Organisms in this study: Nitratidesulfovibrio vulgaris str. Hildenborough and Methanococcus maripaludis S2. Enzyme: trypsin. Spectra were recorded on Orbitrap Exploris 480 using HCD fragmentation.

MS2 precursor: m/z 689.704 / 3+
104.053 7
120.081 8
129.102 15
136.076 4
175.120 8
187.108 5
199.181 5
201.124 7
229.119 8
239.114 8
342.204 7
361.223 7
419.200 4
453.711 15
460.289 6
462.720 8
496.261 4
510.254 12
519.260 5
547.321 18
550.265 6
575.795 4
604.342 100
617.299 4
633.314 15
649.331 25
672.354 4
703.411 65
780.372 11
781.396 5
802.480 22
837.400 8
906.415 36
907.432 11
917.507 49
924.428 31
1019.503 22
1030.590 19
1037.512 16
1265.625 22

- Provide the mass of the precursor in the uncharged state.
  M = (m/z − 1.00728) × 3 = 2066.090 Da.

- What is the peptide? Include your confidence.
  THPDVVMGSIIDVVGSVSVR - 99%

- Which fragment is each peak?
  y6 604.342, y7 703.411, y9 917.507, b9-H2O 906.415, b9 924.428, b6 649.331, y8 802.480, b12 1265.625, b10-H2O 1019.503, y10 1030.590, y5 547.321, b10 1037.512, b9-H2O(2+) 453.711, b12(2+) 633.314, b10-H2O(2+) 510.254, b7 780.372, b9(2+) 462.720, internal ID 229.119, b8 837.400, y1 175.120, b2 239.114, y3 361.223, internal SI 201.124, immonium M 104.053, internal IID 342.204, b5 550.265, y4 460.289, b10(2+) 519.260, internal SV 187.108, b11(2+) 575.795, b8(2+) 419.200

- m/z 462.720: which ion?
  Identity of m/z 462.720: b9(2+) - the first 9 residues (THPDVVMGS), charge 2+.

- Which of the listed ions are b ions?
  b2, b5, b6, b7, b8, b9, b10, b11 and b12.

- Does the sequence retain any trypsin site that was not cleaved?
  Missed cleavages: none.

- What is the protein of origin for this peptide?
  Phosphoesterase, RecJ-like:RNA binding S1:OB-fold nucleic acid binding domain Related protein (MMP1314, Q6LXN5, Methanococcus maripaludis), residues 274 to 293.